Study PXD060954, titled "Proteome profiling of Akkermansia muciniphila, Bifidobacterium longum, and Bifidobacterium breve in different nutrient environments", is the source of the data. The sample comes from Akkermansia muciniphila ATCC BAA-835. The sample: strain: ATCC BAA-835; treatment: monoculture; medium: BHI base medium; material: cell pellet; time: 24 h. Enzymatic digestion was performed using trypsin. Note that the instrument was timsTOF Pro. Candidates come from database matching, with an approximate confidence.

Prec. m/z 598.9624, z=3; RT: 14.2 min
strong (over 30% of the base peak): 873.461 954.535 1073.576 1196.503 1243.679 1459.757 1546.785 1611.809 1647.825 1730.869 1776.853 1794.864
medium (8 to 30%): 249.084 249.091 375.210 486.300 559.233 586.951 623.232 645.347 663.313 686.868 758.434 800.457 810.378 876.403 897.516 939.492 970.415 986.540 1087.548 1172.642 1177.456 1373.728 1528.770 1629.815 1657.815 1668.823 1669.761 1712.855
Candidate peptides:
1. M(ox)TSSEAVSIDLNRPMK, 0.99
Modifications: oxidation on M1; Explained intensity: 52%; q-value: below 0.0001; From protein: Fumarate hydratase class I (Amuc_2144, B2UPS4); Position in protein: 352-367; Species: Akkermansia muciniphila
Marked peaks:
m/z 375.210: y3
m/z 645.347: y5
m/z 758.434: y6
m/z 873.461: y7
m/z 986.540: y8
m/z 1073.576: y9
m/z 1172.642: y10
m/z 1243.679: y11
m/z 686.868: y12^2
m/z 1459.757: y13
m/z 1546.785: y14
m/z 1647.825: y15
m/z 249.091: b2
m/z 623.232: b6
m/z 1528.770: y14-18
m/z 1629.815: y15-18
m/z 559.233: b6-64
m/z 1794.864: p
Another precursor seems to contribute: LEGPGGTVPLTR (2+), giving y4 486.300, y8 800.457, y9 897.516, y10 954.535